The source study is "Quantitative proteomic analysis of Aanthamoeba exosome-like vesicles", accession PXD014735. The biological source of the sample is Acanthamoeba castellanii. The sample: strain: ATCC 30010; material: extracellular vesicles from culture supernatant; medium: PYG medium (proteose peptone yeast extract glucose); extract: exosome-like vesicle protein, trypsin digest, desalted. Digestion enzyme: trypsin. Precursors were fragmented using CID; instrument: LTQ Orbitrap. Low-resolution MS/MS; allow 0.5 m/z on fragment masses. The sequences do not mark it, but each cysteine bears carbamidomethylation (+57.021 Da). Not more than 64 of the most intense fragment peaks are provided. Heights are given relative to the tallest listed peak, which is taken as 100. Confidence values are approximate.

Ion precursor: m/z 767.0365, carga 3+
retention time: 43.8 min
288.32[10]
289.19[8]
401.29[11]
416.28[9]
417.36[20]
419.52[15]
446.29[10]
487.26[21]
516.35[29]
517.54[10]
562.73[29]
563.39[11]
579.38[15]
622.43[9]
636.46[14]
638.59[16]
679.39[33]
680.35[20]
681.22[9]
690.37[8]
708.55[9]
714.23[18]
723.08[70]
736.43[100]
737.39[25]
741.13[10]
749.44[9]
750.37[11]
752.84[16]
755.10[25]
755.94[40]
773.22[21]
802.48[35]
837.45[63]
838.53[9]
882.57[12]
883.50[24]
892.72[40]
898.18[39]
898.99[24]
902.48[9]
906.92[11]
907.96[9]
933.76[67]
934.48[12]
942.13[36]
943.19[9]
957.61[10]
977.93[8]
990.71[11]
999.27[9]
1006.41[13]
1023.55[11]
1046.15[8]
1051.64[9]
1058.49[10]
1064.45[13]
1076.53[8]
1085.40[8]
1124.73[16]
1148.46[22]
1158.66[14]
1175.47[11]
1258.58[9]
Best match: TSNIAANTESSVTWTGYVQNR, very high
Modifications: none
Mass error: +0.0 ppm
Intensity explained: 51%
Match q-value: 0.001
Precursor neutral mass: 2298.088 Da
Cleavage: one end was not made by the enzyme
Labelled peaks: 289.19 (y2) | 417.36 (y3) | 516.35 (y4) | 679.39 (y5) | 736.43 (y6) | 837.45 (y7) | 1023.55 (y8) | 1124.73 (y9) | 906.92 (y16 2+) | 999.27 (y18 2+) | 416.28 (b4) | 487.26 (b5) | 902.48 (b9) | 1076.53 (b11) | 892.72 (b17 2+) | 942.13 (b18 2+) | 898.18 (y16-H2O 2+) | 1058.49 (b11-H2O) | 579.38 (b12-H2O 2+) | 1258.58 (b13-H2O) | 723.08 (b14-H2O 2+) | 883.50 (b17-H2O 2+) | 517.54 (y4 iso1) | 737.39 (y6 iso1) | 838.53 (y7 iso1)